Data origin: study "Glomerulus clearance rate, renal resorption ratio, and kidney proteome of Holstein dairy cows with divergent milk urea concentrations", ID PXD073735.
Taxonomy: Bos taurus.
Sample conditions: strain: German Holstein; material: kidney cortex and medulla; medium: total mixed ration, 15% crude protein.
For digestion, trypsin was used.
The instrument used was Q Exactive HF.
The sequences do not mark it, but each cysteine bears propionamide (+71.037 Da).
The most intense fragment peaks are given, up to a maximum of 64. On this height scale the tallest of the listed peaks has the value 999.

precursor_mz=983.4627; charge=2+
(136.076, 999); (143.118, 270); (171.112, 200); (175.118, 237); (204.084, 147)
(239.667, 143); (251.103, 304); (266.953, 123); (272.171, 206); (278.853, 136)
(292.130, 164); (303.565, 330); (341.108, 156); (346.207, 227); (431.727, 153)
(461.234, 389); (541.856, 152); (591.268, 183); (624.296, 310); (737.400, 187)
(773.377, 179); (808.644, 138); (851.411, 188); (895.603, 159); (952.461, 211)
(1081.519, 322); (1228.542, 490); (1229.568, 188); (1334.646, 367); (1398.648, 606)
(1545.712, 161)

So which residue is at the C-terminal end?
Residue: lysine (K).

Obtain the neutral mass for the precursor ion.
Taking the proton mass 1.00728 off the m/z and then multiplying by 2 gives 1964.911 Da.

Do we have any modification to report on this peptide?
Yes, report oxidation on M8.

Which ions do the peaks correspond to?
136.076 -> imm Y, 1398.648 -> y12, 1228.542 -> y10, 461.234 -> y4, 1334.646 -> y12-CH4SO, 1081.519 -> y9, 624.296 -> y5, 251.103 -> int YS, 143.118 -> a2, 346.207 -> y3, 952.461 -> y8, 171.112 -> b2, 1229.568 -> b11, 851.411 -> y7, 773.377 -> y13^2+, 292.130 -> int SFG, 1545.712 -> y13

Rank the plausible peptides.
GIYSFGLM[Oxidation]ETNLYDQAK - confident, 99%

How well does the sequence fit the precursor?
Calc. m/z 983.4668, error -4.1 ppm.

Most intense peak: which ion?
The identity of the m/z 136.076 peak is imm Y: the immonium ion of tyrosine.

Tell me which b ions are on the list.
b2 and b11.

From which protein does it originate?
Tetratricopeptide repeat protein 38 (TTC38, A0A3Q1MH81), residues 184 to 200 (other genes whose proteins hold it: 1).